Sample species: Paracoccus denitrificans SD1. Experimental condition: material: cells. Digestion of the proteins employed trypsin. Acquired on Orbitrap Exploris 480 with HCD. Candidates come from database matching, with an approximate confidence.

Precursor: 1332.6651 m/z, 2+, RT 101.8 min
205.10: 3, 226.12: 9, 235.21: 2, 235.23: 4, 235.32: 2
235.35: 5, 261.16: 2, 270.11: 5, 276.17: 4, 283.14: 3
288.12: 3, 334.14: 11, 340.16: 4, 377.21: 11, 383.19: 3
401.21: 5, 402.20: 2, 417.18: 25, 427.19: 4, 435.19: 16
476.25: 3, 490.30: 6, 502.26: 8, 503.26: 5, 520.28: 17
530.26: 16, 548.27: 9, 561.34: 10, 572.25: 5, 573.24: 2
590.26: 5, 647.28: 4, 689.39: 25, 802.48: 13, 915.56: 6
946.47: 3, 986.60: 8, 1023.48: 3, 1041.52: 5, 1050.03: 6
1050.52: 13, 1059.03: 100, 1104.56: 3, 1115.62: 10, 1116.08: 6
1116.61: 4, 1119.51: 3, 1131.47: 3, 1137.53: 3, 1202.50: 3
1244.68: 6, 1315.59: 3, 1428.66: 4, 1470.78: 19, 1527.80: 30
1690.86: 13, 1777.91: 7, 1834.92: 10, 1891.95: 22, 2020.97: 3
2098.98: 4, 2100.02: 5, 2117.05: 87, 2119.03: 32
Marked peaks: 276.17: y2 +TR | 377.21: y3 +T | 490.30: y4 +L | 561.34: y5 +A | 689.39: y6 +Q | 802.48: y7 +I | 915.56: y8 +L | 986.60: y9 +A | 1244.68: y11 +EE | 1470.78: y13 +PE | 1527.80: y14 +G | 1690.86: y15 +Y | 1777.91: y16 +S | 1834.92: y17 +G | 1891.95: y18 +G | 946.47: y18²⁺ | 2117.05: y20 +PQ | 1059.03: y20²⁺ | 205.10: b2 +FG | 334.14: b3 +E | 435.19: b4 +T | 548.27: b5 +I | 1137.53: b11 | 2100.02: y20-NH3 | 1050.03: y20-H2O²⁺ | 1050.52: y20-NH3²⁺ | 417.18: b4-H2O | 530.26: b5-H2O | 1119.51: b11-H2O | 520.28: a5 | 226.12: internal-PQ | 270.11: internal-GET-H2O | 283.14: internal-PQG | 288.12: internal-GET | 340.16: internal-PQGG | 427.19: internal-PQGGS | 590.26: internal-PQGGSY
Sequence: FGETIPQGGSYGPEEEALIQALTTR
Certainty: 0.99
PTMs: none; Calculated monoisotopic mass: 2663.3079 Da; Matched intensity: 80%; Bonds covered: 19 of 24; From protein: Methionine--tRNA ligase (metG, A1B3P3); Protein's organism: Paracoccus denitrificans; Precursor neutral mass: 2663.316 Da